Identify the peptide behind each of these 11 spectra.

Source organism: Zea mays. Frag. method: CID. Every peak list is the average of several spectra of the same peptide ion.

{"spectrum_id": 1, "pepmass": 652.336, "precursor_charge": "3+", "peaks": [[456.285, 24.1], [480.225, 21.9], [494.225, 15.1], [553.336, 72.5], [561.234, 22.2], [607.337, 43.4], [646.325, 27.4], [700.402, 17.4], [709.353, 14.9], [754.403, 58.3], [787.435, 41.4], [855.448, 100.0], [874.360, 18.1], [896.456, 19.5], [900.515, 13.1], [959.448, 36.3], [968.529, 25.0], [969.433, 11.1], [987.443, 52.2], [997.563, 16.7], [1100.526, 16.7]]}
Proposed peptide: YPYHPESLLTFAELFK (high)
Annotation: 494.225 b8^2 | 561.234 b4 | 607.337 y5 | 646.325 parent-18^3 | 754.403 y6 | 855.448 y7 | 874.360 b7 | 896.456 y15^2 | 959.448 a8 | 968.529 y8 | 969.433 b8-18 | 987.443 b8 | 1100.526 b9

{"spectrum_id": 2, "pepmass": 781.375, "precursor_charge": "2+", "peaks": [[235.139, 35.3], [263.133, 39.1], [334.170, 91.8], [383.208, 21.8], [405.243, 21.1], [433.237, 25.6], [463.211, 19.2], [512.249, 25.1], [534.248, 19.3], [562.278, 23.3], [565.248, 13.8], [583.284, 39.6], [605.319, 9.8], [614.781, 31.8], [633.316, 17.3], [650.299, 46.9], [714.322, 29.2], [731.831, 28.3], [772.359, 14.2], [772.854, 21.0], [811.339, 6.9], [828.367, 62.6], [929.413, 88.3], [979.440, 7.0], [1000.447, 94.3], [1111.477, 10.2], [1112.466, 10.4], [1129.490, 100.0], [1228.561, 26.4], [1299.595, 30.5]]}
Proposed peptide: VYAVEATNMAEHAR (very high)
Annotation: 235.139 a2 | 263.133 b2 | 334.170 b3 | 383.208 y3 | 405.243 a4 | 433.237 b4 | 463.211 int YAVE | 512.249 y4 | 562.278 b5 | 565.248 y10^2 | 583.284 y5 | 605.319 a6 | 614.781 y11^2 | 633.316 b6 | 650.299 y12^2 | 714.322 y6 | 731.831 y13^2 | 772.359 parent-18^2 | 772.854 parent-17^2 | 811.339 y7-17 | 828.367 y7 | 929.413 y8 | 979.440 b9 | 1000.447 y9 | 1111.477 y10-18 | 1112.466 y10-17 | 1129.490 y10 | 1228.561 y11 | 1299.595 y12

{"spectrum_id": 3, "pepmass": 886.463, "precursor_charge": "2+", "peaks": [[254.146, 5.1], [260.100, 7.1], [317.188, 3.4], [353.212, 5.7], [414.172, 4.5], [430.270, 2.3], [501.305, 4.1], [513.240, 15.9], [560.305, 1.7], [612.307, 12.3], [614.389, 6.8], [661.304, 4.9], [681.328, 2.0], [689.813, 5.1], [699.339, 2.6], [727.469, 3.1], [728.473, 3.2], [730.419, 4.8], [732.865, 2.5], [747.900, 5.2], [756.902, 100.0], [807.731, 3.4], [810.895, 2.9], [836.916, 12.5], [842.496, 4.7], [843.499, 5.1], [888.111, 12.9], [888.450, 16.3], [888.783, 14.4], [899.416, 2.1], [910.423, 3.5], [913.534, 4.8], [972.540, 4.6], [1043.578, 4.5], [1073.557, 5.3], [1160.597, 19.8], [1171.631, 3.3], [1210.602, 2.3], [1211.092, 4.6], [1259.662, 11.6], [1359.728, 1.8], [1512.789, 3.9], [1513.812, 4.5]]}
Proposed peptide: VC(cam)PGVVSC(cam)ADILAIAAR (very high)
Annotation: 254.146 int PGV | 260.100 b2 | 317.188 y3 | 353.212 int PGVV | 414.172 b4 | 430.270 y4 | 501.305 y5 | 513.240 b5 | 612.307 b6 | 614.389 y6 | 681.328 b7-18 | 699.339 b7 | 727.469 y7 | 747.900 y15-18^2 | 756.902 y15^2 | 836.916 y16^2 | 842.496 y8 | 843.499 y8 M+1 | 913.534 y9 | 1073.557 y10 | 1160.597 y11 | 1259.662 y12 | 1512.789 y15 | 1513.812 y15 M+1

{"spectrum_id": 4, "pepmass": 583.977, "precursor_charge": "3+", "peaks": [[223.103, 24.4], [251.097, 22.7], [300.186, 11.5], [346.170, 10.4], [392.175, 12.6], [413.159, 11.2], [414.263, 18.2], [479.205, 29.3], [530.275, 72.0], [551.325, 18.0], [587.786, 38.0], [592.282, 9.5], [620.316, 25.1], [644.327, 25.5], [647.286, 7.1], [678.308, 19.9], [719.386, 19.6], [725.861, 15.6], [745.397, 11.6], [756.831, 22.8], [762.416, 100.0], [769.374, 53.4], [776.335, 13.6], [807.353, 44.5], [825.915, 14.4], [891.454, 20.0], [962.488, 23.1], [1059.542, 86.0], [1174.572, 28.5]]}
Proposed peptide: VLSYLDPAEPNHGPLK (very high)
Annotation: 223.103 int SY-28 | 251.097 int SY | 300.186 b3 | 392.175 int YLD | 413.159 int DPAE | 414.263 y4 | 479.205 int SYLD | 530.275 y10^2 | 551.325 y5 | 587.786 y11^2 | 644.327 y12^2 | 725.861 y13^2 | 745.397 y7-17 | 762.416 y7 | 769.374 y14^2 | 825.915 y15^2 | 891.454 y8 | 962.488 y9 | 1059.542 y10 | 1174.572 y11

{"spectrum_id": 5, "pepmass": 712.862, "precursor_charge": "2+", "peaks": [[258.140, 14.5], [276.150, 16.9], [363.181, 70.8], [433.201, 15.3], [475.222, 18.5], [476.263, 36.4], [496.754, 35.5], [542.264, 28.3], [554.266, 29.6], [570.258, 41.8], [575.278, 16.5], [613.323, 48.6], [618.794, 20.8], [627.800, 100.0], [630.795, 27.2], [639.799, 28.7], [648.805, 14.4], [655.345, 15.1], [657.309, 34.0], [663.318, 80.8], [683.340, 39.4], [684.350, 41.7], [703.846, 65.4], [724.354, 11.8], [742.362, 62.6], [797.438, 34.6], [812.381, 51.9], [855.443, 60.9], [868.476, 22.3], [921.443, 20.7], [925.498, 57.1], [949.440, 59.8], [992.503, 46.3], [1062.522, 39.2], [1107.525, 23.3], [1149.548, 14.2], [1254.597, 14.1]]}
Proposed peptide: VAFDHLEHISEK (very high)
Annotation: 258.140 y2-18 | 276.150 y2 | 363.181 y3 | 433.201 b4 | 475.222 b8^2 | 476.263 y4 | 496.754 y8^2 | 542.264 a5 | 554.266 y9^2 | 570.258 b5 | 575.278 b10^2 | 613.323 y5 | 618.794 y10-18^2 | 627.800 y10^2 | 630.795 b11-18^2 | 639.799 b11^2 | 655.345 a6 | 663.318 y11^2 | 683.340 b6 | 703.846 parent-18^2 | 724.354 y6-18 | 742.362 y6 | 812.381 b7 | 855.443 y7 | 921.443 a8 | 949.440 b8 | 992.503 y8 | 1062.522 b9 | 1107.525 y9 | 1149.548 b10 | 1254.597 y10

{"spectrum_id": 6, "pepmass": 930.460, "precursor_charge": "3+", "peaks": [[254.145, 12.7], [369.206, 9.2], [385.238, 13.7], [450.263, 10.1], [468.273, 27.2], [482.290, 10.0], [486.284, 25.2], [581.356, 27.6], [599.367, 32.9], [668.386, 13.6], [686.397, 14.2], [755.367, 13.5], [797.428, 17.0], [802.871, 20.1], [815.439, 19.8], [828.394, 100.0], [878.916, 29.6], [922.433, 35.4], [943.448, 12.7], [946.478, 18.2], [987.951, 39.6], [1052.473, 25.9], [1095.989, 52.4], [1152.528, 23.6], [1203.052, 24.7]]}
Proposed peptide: VTALTLSEMSTPPEFLESTGGLHDTR (high)
Annotation: 254.145 b3-18 | 385.238 b4 | 468.273 b5-18 | 486.284 b5 | 581.356 b6-18 | 599.367 b6 | 668.386 b7-18 | 686.397 b7 | 755.367 y7 | 797.428 b8-18 | 815.439 b8 | 828.394 y15^2 | 878.916 y16^2 | 922.433 y17^2 | 943.448 y9 | 946.478 b9 | 987.951 y18^2 | 1052.473 y19^2 | 1095.989 y20^2 | 1152.528 y21^2 | 1203.052 y22^2

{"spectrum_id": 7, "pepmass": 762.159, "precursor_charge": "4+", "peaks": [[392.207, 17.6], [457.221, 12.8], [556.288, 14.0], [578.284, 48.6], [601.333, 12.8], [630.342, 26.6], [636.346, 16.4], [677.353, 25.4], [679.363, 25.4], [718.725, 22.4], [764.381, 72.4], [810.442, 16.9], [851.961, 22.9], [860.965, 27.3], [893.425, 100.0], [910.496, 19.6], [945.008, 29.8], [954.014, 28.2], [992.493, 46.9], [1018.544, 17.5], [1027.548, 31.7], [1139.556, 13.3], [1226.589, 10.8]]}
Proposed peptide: VDLEVKPKPDNTIGLTVSFVESVWSSAK (high)
Annotation: 392.207 y4 | 457.221 b4 | 556.288 b5 | 578.284 y5 | 636.346 b18^3 | 677.353 y6 | 764.381 y7 | 810.442 b15^2 | 851.961 b16-18^2 | 860.965 b16^2 | 893.425 y8 | 910.496 b17^2 | 945.008 b18-18^2 | 954.014 b18^2 | 992.493 y9 | 1018.544 b19-18^2 | 1027.548 b19^2 | 1139.556 y10 | 1226.589 y11

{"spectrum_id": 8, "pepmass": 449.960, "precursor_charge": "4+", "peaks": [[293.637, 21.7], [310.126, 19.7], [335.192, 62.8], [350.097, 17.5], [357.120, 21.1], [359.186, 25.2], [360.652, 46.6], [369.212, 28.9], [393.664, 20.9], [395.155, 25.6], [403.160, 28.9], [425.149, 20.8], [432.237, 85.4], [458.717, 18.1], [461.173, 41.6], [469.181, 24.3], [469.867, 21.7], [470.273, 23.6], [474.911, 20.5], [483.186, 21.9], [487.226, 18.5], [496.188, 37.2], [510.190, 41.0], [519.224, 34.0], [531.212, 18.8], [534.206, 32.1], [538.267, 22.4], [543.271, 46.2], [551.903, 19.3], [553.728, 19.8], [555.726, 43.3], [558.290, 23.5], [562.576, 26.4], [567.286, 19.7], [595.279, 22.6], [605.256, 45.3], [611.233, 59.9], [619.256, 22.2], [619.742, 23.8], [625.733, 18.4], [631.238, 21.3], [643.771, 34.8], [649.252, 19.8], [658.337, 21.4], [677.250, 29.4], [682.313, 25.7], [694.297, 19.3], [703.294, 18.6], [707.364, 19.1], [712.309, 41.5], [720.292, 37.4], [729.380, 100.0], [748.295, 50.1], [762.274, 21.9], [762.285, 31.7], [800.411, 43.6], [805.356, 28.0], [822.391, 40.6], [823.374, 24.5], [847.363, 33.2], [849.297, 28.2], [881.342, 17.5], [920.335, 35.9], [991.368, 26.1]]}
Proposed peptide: VAADHDTHQDFQPTSK (high)
Annotation: 335.192 y3 | 432.237 y4 | 519.224 y13^3 | 543.271 y5-17 | 619.256 b11^2 | 643.771 y11-17^2 | 707.364 y6 | 712.309 y12-17^2 | 805.356 y7-17 | 822.391 y7 | 847.363 b8

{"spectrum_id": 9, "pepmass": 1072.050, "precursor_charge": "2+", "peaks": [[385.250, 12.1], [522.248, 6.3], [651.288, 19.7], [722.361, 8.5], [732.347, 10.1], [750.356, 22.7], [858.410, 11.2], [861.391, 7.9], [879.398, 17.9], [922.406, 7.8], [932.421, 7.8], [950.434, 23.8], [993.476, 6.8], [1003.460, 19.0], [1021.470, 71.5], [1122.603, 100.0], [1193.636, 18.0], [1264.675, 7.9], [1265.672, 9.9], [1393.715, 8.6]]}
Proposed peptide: YSSLAEVEAAPPTAELEPIR (high)
Annotation: 385.250 y3 | 522.248 b5 | 651.288 b6 | 722.361 a7 | 732.347 b7-18 | 750.356 b7 | 861.391 b8-18 | 879.398 b8 | 932.421 b9-18 | 950.434 b9 | 993.476 a10 | 1003.460 b10-18 | 1021.470 b10 | 1122.603 y10 | 1193.636 y11 | 1264.675 y12 | 1265.672 y12 M+1 | 1393.715 y13

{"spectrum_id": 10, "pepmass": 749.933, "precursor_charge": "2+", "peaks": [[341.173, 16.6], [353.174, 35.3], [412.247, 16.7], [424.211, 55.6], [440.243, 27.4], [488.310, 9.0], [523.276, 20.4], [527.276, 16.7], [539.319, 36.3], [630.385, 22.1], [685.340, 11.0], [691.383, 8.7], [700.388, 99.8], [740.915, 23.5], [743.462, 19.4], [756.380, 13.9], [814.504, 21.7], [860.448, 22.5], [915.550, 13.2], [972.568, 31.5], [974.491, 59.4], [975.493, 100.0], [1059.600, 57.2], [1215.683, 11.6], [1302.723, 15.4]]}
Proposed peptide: VPSGVSGTALAASLLR (very high)
Annotation: 341.173 b4 | 412.247 a5 | 440.243 b5 | 488.310 y4 | 527.276 b6 | 630.385 y6 | 685.340 b8 | 691.383 y15-18^2 | 700.388 y15^2 | 740.915 parent-18^2 | 743.462 y7 | 756.380 b9 | 814.504 y8 | 915.550 y9 | 972.568 y10 | 1059.600 y11 | 1215.683 y13 | 1302.723 y14

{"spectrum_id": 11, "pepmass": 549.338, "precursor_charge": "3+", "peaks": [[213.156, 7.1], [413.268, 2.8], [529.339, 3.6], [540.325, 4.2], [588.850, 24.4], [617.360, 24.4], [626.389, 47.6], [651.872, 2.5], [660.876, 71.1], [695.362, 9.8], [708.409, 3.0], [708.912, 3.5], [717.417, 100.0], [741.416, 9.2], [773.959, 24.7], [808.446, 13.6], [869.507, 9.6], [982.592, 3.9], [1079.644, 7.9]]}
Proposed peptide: VLISGPPIKDPGALLR (very high)
Annotation: 213.156 b2 | 413.268 b4 | 529.339 y5 | 540.325 y10^2 | 588.850 y11^2 | 617.360 y12^2 | 626.389 y6 | 651.872 y13-18^2 | 660.876 y13^2 | 708.409 y14-18^2 | 708.912 y14-18^2 M+1 | 717.417 y14^2 | 741.416 y7 | 773.959 y15^2 | 869.507 y8 | 982.592 y9 | 1079.644 y10